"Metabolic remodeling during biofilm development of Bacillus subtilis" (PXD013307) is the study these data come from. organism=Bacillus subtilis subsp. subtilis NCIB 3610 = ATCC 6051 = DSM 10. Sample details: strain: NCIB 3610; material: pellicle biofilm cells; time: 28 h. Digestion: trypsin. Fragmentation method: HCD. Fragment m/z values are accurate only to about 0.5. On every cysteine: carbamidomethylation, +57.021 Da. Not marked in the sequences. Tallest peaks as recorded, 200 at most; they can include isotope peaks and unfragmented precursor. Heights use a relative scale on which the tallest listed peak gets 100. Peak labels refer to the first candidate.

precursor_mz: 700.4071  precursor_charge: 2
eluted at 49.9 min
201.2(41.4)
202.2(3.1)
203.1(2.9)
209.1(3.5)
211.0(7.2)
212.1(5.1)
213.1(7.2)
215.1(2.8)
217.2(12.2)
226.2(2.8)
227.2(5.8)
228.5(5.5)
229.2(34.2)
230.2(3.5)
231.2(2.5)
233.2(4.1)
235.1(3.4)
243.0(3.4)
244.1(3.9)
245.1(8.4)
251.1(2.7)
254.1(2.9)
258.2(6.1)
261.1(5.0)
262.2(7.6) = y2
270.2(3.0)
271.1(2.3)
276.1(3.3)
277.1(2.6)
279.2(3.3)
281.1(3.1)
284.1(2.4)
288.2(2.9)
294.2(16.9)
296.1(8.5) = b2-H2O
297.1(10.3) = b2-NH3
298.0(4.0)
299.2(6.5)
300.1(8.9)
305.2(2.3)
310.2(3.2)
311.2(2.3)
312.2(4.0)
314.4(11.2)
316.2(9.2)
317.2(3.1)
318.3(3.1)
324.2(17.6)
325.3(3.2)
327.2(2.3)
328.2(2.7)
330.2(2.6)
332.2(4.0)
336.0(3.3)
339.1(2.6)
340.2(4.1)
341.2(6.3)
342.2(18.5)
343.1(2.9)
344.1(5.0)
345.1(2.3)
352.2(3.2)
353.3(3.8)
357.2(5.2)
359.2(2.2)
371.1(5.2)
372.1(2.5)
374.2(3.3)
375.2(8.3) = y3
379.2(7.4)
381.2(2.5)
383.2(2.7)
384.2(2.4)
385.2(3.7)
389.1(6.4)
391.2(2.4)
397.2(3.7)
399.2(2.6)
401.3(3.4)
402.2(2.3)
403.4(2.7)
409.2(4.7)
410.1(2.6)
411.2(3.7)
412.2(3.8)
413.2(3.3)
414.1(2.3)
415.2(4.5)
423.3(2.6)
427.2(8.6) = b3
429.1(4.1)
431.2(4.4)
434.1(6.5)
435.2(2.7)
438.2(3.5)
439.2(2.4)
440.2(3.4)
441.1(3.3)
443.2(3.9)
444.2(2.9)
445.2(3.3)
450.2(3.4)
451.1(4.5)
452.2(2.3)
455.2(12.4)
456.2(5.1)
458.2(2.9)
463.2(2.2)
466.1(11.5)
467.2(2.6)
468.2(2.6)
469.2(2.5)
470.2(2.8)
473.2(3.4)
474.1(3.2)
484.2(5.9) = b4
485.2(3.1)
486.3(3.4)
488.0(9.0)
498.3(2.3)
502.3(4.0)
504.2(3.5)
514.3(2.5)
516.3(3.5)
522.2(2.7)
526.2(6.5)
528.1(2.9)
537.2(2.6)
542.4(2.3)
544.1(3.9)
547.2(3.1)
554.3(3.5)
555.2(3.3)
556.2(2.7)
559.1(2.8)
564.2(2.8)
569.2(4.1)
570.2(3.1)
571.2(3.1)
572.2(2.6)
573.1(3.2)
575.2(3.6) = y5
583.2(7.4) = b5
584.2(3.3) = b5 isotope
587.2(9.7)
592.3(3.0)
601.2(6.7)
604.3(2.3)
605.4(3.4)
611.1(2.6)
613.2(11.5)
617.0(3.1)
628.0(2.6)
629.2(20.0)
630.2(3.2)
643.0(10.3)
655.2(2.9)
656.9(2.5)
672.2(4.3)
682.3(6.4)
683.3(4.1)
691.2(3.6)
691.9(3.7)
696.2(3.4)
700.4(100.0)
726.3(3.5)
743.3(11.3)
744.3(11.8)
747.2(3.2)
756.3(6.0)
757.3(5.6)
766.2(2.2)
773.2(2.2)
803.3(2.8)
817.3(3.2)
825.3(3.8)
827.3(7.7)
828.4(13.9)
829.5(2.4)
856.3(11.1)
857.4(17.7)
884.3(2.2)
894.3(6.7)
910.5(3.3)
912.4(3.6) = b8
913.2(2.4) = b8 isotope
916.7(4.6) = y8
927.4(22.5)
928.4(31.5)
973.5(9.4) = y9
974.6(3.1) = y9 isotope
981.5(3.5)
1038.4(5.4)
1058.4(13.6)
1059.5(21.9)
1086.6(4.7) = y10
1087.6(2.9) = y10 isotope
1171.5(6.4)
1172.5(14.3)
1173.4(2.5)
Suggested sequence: DK(but)IGVIESLLDK, 90%
Modified residues: butyrylation on K2
Elemental formula: C63H110N14O21
Monoisotopic mass: 1398.7970 Da
Backbone bonds with an ion: 8 of 11
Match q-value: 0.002
Protein match: Phosphoglycerate kinase (pgk, P40924)
Location: 200-211
Measured neutral mass: 1398.800 Da